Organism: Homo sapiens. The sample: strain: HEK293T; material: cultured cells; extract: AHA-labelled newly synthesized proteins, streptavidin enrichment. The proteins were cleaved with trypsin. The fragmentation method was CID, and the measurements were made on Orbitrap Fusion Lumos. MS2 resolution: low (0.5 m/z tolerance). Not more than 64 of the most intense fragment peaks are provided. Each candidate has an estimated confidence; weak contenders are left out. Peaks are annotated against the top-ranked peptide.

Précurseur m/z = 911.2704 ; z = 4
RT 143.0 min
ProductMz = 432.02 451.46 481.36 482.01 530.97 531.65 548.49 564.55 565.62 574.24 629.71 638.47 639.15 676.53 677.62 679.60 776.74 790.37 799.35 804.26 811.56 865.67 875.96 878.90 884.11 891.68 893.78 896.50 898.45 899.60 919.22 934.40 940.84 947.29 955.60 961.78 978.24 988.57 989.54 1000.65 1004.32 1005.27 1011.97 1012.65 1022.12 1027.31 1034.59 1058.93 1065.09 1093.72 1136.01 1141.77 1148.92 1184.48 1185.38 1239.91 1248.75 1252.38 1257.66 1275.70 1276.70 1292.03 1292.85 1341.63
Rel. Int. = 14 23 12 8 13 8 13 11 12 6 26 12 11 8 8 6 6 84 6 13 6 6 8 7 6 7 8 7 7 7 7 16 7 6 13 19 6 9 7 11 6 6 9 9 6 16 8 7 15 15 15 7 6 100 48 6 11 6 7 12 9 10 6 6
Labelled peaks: [(451.46, "y1"), (564.55, "y2"), (1136.01, "y14²⁺"), (1184.48, "y15²⁺"), (1292.03, "y17²⁺"), (1341.63, "y18²⁺"), (676.53, "b3"), (432.02, "b4²⁺"), (961.78, "b5"), (481.36, "b5²⁺"), (530.97, "b6²⁺"), (1275.70, "b8"), (638.47, "b8²⁺"), (1027.31, "b21³⁺"), (1276.70, "b8 M+1")]
Peptide: [+304.2071]-YAHWVVSQPPDTYLK[+304.2071]PLMTELLK[+304.2071] (prob. 99%)
Elemental formula: C153[13C]21H272N32[15N]6O43S | Theoretical neutral mass: 3641.0513 Da | Cleavages seen: 8 of 22 | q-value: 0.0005 | Protein match: Transportin-1 (TNPO1, Q92973) | Protein positions: 473-495 | Order not fixed by the main ion series: Y1-H3, S7-Q8, P10-L21